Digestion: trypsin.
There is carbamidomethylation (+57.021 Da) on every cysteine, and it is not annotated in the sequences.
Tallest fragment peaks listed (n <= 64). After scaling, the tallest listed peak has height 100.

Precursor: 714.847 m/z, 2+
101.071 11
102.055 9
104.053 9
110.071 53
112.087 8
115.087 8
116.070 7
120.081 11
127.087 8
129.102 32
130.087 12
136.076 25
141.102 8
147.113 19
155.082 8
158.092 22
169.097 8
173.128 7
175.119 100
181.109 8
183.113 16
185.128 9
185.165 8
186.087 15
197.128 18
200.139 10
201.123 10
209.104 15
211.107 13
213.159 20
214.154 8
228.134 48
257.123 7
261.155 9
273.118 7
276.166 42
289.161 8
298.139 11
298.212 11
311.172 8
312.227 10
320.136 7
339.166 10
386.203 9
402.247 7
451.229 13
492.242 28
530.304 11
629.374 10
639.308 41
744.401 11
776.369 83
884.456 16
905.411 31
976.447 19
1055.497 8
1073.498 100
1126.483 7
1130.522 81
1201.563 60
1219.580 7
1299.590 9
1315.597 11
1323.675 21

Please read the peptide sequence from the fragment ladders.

The precursor sits at m/z 714.847 with charge 2+, so the neutral mass is 1427.679 Da.

y series, C-terminal end first, starting from the mass of water plus a proton (19.018):
y1 175.119: +156.101 = R
y2 276.166: +101.047 = T
y4 492.242: +216.076 = a gap that may be D + T, or E + S (this step gives no order)
y5 639.308: +147.066 = F
y6 776.369: +137.061 = H
y7 905.411: +129.042 = E
y8 976.447: +71.036 = A
y9 1073.498: +97.051 = P
y10 1130.522: +57.024 = G
y11 1201.563: +71.041 = A
y12 1315.597: +114.034 = N
Gap from the last y ion to MH+: 113.09 = L/I

Result: LNAGPAEHF[216.076]TR, incomplete where a mass is shown. Read L as L or I.

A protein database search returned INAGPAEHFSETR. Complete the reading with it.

Gap 216.076 -> SE (216.075)
The whole peptide comes to 1427.679 Da, against 1427.679 measured.

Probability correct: 0.99
Peaks accounted for: 1073.498 is y9, 175.119 is y1, 776.369 is y6, 1130.522 is y10, 1201.563 is y11, 110.071 is H immonium, 228.134 is b2, 276.166 is y2, 639.308 is y5, 905.411 is y7, 492.242 is y4, 158.092 is y1-NH3, 976.447 is y8, 186.087 is internal NA, 211.107 is b2-NH3, 298.139 is internal PAE, 120.081 is F immonium, 1315.597 is y12, 339.166 is b4-NH3, 200.139 is a2, 102.055 is E immonium, 169.097 is internal PA, 112.087 is R-NH3 immonium, 155.082 is internal GP, 141.102 is internal PA-CO, 1055.497 is y9-H2O, 127.087 is internal GP-CO